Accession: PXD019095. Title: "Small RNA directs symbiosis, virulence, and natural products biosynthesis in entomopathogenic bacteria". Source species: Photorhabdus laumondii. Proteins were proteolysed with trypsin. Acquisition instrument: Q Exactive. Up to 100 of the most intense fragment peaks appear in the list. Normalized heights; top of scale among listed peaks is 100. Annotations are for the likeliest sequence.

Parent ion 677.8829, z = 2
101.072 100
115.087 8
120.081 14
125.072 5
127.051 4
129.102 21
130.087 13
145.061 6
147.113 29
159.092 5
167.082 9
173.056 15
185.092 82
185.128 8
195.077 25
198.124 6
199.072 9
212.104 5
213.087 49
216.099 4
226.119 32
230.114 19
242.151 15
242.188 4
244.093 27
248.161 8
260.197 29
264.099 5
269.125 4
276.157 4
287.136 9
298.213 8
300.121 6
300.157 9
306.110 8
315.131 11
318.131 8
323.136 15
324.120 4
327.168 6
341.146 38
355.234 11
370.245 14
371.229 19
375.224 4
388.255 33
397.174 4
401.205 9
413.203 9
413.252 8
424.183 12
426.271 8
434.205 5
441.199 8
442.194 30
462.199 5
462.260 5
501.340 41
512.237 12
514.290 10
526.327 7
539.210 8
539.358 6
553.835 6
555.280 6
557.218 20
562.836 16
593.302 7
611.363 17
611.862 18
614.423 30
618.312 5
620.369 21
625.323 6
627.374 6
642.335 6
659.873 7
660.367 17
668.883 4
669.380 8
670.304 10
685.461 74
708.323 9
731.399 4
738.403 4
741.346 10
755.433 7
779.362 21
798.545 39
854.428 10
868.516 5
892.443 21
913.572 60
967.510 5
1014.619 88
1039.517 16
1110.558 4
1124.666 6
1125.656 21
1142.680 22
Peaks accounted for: 147.11 -> y1 | 260.20 -> y2 | 388.26 -> y3 | 501.34 -> y4 | 614.42 -> y5 | 685.46 -> y6 | 798.55 -> y7 | 913.57 -> y8 | 1014.62 -> y9 | 1142.68 -> y10 | 620.37 -> y11^2+ | 213.09 -> b2 | 341.15 -> b3 | 442.19 -> b4 | 557.22 -> b5 | 670.30 -> b6 | 741.35 -> b7 | 854.43 -> b8 | 967.51 -> b9 | 129.10 -> y1-H2O | 130.09 -> y1-NH3 | 242.19 -> y2-H2O | 370.25 -> y3-H2O | 371.23 -> y3-NH3 | 1124.67 -> y10-H2O | 1125.66 -> y10-NH3 | 562.84 -> y10-H2O^2+ | 611.36 -> y11-H2O^2+ | 611.86 -> y11-NH3^2+ | 195.08 -> b2-H2O | 323.14 -> b3-H2O | 324.12 -> b3-NH3 | 424.18 -> b4-H2O | 539.21 -> b5-H2O | 185.09 -> a2 | 668.88 -> precursor-H2O^2+ | 185.13 -> int IA | 198.12 -> int PQ-CO | 212.10 -> int QT-H2O | 226.12 -> int PQ | 230.11 -> int QT | 242.15 -> int LQ | 298.21 -> int IAL | 300.16 -> int DIA | 327.17 -> int PQT | 355.23 -> int LLQ | 401.21 -> int TDIA | 426.27 -> int ALLQ | 555.28 -> int PQTDI | 101.07 -> immonium Q
Candidates, best first:
#1 DPQTDIALLQLK (very strong)
Modified residues: none | Monoisotopic mass: 1353.7504 Da | Precursor mass error: +0.6 ppm | Intensity explained: 74% | Bonds covered: 11 of 11 | Source protein: peptidase Do (GPY51_09035, A0A6L9JHY0) | Location: 138-149 | Taxon: Photorhabdus laumondii | Order not shown by the fragments: none